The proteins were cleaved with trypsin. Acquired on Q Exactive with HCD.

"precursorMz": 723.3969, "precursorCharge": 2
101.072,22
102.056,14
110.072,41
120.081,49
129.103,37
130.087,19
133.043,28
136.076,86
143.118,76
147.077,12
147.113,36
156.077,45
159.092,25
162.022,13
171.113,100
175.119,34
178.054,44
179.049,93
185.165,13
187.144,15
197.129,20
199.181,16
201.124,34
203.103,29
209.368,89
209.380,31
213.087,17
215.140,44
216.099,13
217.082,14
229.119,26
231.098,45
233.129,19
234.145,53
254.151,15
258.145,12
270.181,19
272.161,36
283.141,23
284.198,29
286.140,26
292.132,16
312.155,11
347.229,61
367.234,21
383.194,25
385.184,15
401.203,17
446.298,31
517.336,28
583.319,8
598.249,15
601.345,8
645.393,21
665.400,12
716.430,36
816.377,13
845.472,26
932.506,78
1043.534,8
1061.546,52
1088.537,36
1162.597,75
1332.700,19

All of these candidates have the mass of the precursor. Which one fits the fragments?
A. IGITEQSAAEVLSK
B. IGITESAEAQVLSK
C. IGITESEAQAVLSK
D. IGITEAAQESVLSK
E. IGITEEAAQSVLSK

IGITESEAQAVLSK (C). b and y ions matched in the spectrum: 10 for A, 12 for B, 14 for C, 10 for D and 10 for E.

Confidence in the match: confident, 99%
Assigned peaks:
m/z 147.113: y1
m/z 234.145: y2
m/z 347.229: y3
m/z 446.298: y4
m/z 517.336: y5
m/z 645.393: y6
m/z 716.430: y7
m/z 845.472: y8
m/z 932.506: y9
m/z 1061.546: y10
m/z 1162.597: y11
m/z 1332.700: y13
m/z 171.113: b2
m/z 284.198: b3
m/z 129.103: y1-18
m/z 130.087: y1-17
m/z 1043.534: y10-18
m/z 367.234: b4-18
m/z 143.118: a2
m/z 254.151: internal GIT-18
m/z 272.161: internal GIT
m/z 401.203: internal GITE
m/z 101.072: immonium Q
m/z 102.056: immonium E